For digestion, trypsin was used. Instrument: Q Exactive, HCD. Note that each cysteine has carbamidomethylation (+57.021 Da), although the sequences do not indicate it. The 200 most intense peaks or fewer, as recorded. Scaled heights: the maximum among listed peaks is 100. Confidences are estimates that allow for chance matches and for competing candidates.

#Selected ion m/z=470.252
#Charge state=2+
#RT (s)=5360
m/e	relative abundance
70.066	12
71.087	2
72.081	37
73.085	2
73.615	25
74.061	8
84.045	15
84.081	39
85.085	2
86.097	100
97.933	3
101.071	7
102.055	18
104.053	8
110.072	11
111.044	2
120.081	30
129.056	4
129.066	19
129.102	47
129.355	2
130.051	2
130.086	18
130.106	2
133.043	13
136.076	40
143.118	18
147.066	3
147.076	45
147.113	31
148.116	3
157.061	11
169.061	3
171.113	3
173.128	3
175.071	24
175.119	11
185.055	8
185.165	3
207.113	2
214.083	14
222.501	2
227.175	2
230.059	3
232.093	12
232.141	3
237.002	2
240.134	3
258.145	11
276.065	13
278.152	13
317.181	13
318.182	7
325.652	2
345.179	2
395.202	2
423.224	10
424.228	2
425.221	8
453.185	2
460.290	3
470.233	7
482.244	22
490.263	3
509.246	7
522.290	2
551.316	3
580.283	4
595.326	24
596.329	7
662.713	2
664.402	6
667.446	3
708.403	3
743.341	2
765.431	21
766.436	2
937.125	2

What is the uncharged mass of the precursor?
938.489 Da, obtained as 2 × (m/z − 1.00728).

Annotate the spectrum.
147.113 y1 +K, 278.152 y2 +M, 425.221 y3 +F, 482.244 y4 +G, 595.326 y5 +L, 708.403 y6 +I, 765.431 y7 +G, 175.071 b2 +SS, 232.093 b3 +G, 345.179 b4 +I, 129.102 y1-H2O, 130.086 y1-NH3, 157.061 b2-H2O, 214.083 b3-H2O, 147.076 a2, 317.181 a4, 143.118 int(GI-CO), 171.113 int(GI), 227.175 int(IL), 240.134 int(SGI-H2O), 258.145 int(SGI), 318.182 int(LGF), 84.081 K-NH3 immonium, 86.097 L/I immonium, 104.053 M immonium, 120.081 F immonium, 85.085 K-NH3 immonium isotope, 148.116 y1 isotope, 596.329 y5 isotope, 766.436 y7 isotope

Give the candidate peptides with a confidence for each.
SSGILGFMK
Estimated confidence: very strong, 99%

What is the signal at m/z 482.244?
mz=482.244; ion=y4; description=the last 4 residues (GFMK), charge 1+